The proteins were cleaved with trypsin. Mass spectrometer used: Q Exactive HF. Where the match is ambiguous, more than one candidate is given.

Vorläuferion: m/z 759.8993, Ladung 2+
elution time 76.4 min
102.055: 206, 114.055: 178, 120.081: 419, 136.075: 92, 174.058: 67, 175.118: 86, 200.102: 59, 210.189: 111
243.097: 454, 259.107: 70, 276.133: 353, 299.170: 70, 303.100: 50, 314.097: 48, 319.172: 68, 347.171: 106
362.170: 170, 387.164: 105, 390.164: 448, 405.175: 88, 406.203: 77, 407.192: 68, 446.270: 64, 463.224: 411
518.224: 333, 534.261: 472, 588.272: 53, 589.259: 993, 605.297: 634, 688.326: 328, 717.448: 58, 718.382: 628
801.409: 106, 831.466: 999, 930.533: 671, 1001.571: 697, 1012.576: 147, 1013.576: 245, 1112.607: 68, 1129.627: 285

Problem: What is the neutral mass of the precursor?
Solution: Evaluating 2 × (m/z − 1.00728) gives 1517.784 Da.

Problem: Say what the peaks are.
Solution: y1 at 175.118, y3 at 319.172, y4 at 406.203, y5 at 463.224, y6 at 534.261, y7 at 605.297, y8 at 718.382, y9 at 831.466, y10 at 930.533, y11 at 1001.571, y12 at 1129.627, b1 at 114.055, b2 at 243.097, b3 at 390.164, b4 at 518.224, b5 at 589.259, b6 at 688.326, b7 at 801.409, y7-NH3 at 588.272, y12-NH3 at 1112.607, a3 at 362.170, internal QA at 200.102, internal FQ at 276.133, internal QAV at 299.170, internal FQA at 347.171, internal EFQ-H2O at 387.164, internal EFQ at 405.175, immonium E at 102.055, immonium F at 120.081

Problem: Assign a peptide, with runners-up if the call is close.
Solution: (ac)-AEFQAVILAAGSGSR
Est. probability: 99%

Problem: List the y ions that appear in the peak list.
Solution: y1, y3, y4, y5, y6, y7, y8, y9, y10, y11 and y12.